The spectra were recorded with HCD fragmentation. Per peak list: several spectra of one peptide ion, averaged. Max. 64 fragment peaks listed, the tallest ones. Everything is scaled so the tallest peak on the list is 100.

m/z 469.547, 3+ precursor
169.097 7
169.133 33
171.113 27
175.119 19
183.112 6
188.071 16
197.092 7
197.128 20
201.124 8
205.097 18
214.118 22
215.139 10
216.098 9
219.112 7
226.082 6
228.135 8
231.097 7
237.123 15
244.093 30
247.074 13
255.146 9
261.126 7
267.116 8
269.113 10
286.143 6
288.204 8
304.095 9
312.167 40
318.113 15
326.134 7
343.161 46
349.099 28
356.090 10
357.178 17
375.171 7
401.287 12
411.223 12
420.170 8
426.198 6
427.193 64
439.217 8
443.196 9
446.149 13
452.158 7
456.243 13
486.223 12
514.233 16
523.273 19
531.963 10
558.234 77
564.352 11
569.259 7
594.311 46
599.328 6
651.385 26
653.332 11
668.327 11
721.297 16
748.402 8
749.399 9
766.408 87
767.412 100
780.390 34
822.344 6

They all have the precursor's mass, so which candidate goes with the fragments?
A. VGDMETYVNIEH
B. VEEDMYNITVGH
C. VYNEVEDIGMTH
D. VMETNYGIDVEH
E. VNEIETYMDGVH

(E)

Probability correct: 99%
Ions assigned:
- b2-NH3, 197.092
- y4-H2O++, 205.097
- b2, 214.118
- y2, 255.146
- int(MDG), 304.095
- y3, 312.167
- b3-NH3, 326.134
- b3, 343.161
- int(NEI), 357.178
- y4, 427.193
- b4-NH3, 439.217
- b4, 456.243
- int(NEIE), 486.223
- y5, 558.234
- b6-H2O, 668.327
- y6, 721.297
- y7, 822.344